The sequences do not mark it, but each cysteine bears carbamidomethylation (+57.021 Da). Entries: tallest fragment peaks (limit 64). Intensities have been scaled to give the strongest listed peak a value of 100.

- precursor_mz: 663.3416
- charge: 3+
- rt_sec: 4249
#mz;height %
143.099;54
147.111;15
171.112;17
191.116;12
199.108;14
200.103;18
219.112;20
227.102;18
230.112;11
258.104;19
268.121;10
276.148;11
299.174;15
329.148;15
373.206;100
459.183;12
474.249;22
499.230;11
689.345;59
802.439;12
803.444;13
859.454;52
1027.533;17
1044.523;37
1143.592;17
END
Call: GIQEAFAQVGQGLSQTPEK - almost certain
Theoretical neutral mass: 1987.0011 Da
Precursor mass error: +1.0 ppm
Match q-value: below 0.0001
Organism: Streptococcus pneumoniae
Residues whose order the peaks leave open: G1-I2, E4-Q8, G10-Q11, S14-Q15
Fragment annotation: y(1) (147.111), b(2) (171.112), int(AF-CO) (191.116), int(TP) (199.108), int(AQ) (200.103), int(AF) (219.112), int(PE) (227.102), int(QT) (230.112), int(QE) (258.104), y(2) (276.148), b(3) (299.174), y(3) (373.206), y(4) (474.249), y(6) (689.345), y(7) (802.439), y(8) (859.454), y(10) (1044.523), y(11) (1143.592)

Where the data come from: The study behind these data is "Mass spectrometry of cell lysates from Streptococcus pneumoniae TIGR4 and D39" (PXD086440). The study covers Streptococcus pneumoniae TIGR4 and Streptococcus pneumoniae D39. Filtered lysates separated on Superdex 75 SEC; fractions 4-5 concentrated (10 kDa cutoff), run on 12% SDS-PAGE, Coomassie-stained bands excised and trypsin-digested; LC-MS/MS on Q Exactive HF. Experimental condition: strain: D39; genotype: wild type; material: cell lysate; extract: size-exclusion fractions 4-5, >10 kDa, SDS-PAGE band. The sample was digested using trypsin. Acquired on Q Exactive HF.